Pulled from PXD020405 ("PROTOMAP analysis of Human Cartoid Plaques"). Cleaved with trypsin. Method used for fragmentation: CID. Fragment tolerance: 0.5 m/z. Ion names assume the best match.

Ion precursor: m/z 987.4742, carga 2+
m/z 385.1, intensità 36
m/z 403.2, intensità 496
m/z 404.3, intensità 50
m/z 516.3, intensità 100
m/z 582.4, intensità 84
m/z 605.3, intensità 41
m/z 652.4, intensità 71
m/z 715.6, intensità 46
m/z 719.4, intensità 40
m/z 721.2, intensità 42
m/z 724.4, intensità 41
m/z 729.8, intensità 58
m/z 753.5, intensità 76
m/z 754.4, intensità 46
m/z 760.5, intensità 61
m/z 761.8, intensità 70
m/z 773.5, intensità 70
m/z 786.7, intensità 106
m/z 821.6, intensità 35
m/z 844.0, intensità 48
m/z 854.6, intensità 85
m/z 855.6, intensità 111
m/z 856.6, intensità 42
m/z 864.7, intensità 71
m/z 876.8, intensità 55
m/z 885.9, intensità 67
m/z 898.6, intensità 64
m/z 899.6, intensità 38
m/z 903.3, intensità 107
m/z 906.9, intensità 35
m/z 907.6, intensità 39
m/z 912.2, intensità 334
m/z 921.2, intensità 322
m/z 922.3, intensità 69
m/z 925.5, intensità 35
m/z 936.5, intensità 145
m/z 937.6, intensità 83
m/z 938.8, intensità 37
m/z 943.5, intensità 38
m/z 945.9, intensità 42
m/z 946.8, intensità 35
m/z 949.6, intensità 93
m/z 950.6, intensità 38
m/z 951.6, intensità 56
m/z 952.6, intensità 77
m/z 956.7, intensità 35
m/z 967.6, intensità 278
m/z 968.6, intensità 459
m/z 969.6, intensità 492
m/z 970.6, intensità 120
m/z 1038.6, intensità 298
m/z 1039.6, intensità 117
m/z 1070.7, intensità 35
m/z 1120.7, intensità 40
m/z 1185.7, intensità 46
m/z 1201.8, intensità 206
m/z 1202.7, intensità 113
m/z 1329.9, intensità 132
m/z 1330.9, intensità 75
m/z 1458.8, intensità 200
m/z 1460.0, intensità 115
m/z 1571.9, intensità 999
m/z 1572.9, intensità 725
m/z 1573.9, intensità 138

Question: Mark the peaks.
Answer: y4 at 403.2, y4 13C at 404.3, y5 at 516.3, b7 at 652.4, b8 at 753.5, b8 13C at 754.4, y7 at 773.5, b15++ at 786.7, b9 at 854.6, b18-H2O++ at 912.2, b18++ at 921.2, y8 at 936.5, y8 13C at 937.6, b10-H2O at 949.6, b10-H2O 13C at 950.6, b10 at 967.6, b11 at 1038.6, b11 13C at 1039.6, y10 at 1120.7, b12 at 1201.8, b12 13C at 1202.7, b13 at 1329.9, b13 13C at 1330.9, b14 at 1458.8, b14 13C at 1460.0, b15 at 1571.9, y14 at 1572.9, y14 13C at 1573.9

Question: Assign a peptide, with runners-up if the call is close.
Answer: GGASEHITTLAYQELPTAD (confidence 99%)

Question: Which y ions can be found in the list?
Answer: y4, y5, y7, y8, y10 and y14.

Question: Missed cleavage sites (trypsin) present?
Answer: No.

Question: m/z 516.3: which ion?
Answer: m/z 516.3 is y5: the last 5 residues (LPTAD), charge 1+.

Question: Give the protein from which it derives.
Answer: Complement component C8 beta chain (C8B, P07358), residues 429 to 447.